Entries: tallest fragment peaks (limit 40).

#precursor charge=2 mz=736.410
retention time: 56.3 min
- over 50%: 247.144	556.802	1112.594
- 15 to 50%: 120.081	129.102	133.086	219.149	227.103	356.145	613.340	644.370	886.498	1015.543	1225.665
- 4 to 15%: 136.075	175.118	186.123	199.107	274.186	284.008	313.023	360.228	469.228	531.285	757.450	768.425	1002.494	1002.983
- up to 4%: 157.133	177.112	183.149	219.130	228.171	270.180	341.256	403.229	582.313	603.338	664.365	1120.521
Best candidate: FVLPEEIIQEVR 0.99
Chemical formula: C68H110N16O20
Calculated mass: 1470.8082 Da
Species: Homo sapiens
Precursor neutral mass: 1470.805 Da
Order not shown by the fragments: F1-V2
Marked peaks: 1112.59 -> y(9)+; 247.14 -> b(2)+; 556.80 -> y(9)++; 219.15 -> a(2)+; 886.50 -> y(7)+; 613.34 -> y(10)++; 1015.54 -> y(8)+; 1225.67 -> y(10)+; 120.08 -> immonium F; 356.15 -> internal PEE; 644.37 -> y(5)+; 227.10 -> internal PE; 274.19 -> y(2)+; 757.45 -> y(6)+; 469.23 -> internal LPEE; 199.11 -> internal PE-CO; 531.29 -> y(4)+; 360.23 -> b(3)+; 175.12 -> y(1)+; 403.23 -> y(3)+; 582.31 -> internal PEEII

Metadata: Sample from Homo sapiens. Precursors were fragmented using HCD.